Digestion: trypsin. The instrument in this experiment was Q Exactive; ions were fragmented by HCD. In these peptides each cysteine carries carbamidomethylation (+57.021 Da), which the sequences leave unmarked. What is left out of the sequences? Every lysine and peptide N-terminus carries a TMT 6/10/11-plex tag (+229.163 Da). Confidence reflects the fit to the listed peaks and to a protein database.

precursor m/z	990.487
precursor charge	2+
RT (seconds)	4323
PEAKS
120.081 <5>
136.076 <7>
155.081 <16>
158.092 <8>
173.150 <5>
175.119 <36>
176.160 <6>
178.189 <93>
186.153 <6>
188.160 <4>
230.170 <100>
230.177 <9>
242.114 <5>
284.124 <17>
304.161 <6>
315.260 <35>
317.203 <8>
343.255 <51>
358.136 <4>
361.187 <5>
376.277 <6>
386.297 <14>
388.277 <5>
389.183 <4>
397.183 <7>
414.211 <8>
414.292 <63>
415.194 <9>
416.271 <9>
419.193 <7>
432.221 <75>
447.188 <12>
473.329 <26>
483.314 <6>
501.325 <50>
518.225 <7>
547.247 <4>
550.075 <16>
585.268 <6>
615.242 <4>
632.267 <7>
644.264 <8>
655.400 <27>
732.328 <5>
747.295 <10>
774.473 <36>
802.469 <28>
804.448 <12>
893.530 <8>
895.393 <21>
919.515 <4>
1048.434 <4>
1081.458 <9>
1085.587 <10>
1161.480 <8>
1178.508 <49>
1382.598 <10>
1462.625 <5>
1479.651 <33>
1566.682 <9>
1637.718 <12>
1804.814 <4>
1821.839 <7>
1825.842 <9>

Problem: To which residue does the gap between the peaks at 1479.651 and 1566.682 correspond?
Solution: The difference is 87.031, which corresponds to serine (S), residue mass 87.032.

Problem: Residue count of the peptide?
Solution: It has 16 residues.

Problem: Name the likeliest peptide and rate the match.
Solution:
1. LASPGFPGEYANDQER: confident

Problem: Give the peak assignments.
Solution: y_1 (175.119), y_2 (304.161), y_3 (432.221), y_4 (547.247), y_6 (732.328), y_7 (895.393), y_9 (1081.458), y_10 (1178.508), y_12 (1382.598), y_13 (1479.651), y_14 (1566.682), y_15 (1637.718), b_1 (343.255), b_2 (414.292), b_3 (501.325), b_5 (655.400), b_6 (802.469), b_9 (1085.587), y_1-NH3 (158.092), y_3-H2O (414.211), y_3-NH3 (415.194), y_5-NH3 (644.264), y_10-NH3 (1161.480), y_13-NH3 (1462.625), b_3-H2O (483.314), a_1 (315.260), a_2 (386.297), a_3 (473.329), a_6 (774.473), PG internal (155.081), SPG internal (242.114), PGE internal (284.124), NDQ internal (358.136), SPGF internal (389.183), PGEY internal (447.188), PGEYA internal (518.225), PGFPGE internal (585.268), PGEYAN internal (632.267), Imm-F (120.081), Imm-Y (136.076), whole tag (230.170)

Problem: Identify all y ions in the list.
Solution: y1, y2, y3, y4, y6, y7, y9, y10, y12, y13, y14 and y15.

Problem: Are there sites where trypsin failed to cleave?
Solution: Zero.